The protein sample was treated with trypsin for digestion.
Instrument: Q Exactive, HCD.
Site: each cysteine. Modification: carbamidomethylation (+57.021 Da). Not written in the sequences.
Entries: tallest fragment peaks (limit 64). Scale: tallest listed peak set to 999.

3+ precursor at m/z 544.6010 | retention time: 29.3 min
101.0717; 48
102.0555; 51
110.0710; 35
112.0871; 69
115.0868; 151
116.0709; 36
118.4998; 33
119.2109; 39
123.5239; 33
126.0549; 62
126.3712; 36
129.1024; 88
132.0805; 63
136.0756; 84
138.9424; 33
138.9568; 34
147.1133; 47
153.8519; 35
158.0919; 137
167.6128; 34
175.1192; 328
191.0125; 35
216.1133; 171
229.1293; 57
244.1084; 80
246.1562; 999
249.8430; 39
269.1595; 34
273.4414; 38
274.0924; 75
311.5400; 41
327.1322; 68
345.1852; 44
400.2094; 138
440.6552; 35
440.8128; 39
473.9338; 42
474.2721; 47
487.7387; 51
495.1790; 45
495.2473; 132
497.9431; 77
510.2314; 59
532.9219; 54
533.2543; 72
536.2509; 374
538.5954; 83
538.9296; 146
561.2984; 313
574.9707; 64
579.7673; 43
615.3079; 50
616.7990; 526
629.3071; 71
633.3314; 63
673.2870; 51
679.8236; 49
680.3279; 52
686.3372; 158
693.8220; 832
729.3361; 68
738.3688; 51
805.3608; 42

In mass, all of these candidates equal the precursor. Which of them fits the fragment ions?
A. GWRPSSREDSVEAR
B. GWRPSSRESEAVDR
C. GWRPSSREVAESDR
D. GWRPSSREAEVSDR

Answer: A

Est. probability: 99%
Annotation: 175.1192 [y1]; 246.1562 [y2]; 474.2721 [y4]; 561.2984 [y5]; 805.3608 [y7]; 616.7990 [y11(2+)]; 244.1084 [b2]; 400.2094 [b3]; 536.2509 [b9(2+)]; 579.7673 [b10(2+)]; 629.3071 [b11(2+)]; 693.8220 [b12(2+)]; 729.3361 [b13(2+)]; 158.0919 [y1-17]; 229.1293 [y2-17]; 686.3372 [y12-17(2+)]; 216.1133 [a2]; 538.5954 [prec-18(3+)]; 538.9296 [prec-17(3+)]; 102.0555 [imm E]; 112.0871 [imm R-17]